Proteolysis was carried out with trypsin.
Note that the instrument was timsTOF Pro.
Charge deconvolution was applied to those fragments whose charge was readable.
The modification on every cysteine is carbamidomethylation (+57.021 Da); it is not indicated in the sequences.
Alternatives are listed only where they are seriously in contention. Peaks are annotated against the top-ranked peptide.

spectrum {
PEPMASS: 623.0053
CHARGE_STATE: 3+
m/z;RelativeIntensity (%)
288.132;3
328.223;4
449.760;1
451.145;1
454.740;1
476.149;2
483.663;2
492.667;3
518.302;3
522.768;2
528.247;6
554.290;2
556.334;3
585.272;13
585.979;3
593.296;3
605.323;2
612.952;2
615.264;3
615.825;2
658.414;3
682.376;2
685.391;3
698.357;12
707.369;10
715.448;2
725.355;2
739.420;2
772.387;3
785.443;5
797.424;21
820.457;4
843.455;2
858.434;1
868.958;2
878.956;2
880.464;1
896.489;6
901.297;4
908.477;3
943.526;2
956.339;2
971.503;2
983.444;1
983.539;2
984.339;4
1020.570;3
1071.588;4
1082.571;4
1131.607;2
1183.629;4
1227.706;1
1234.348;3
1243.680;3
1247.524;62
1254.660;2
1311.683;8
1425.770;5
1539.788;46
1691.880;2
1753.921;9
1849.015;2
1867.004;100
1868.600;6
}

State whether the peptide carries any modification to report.
Yes. Present: hydroxyisobutyrylation on K2.

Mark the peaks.
mz,ion
528.247,y4
585.272,y5 +G
698.357,y6 +L
797.424,y7 +V
896.489,y8 +V
1082.571,y9 +W
1183.629,y10 +T
1254.660,y11 +A
1311.683,y12 +G
1539.788,y14 +DL
1753.921,y15 +K(hib)
328.223,b2 +IK(hib)
556.334,b4 +DL
785.443,b7 +GAT
868.958,y15-NH3++
1867.004,prec

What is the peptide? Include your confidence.
1. IK(hib)DLGATWVVLGHSER (prob. 0.90)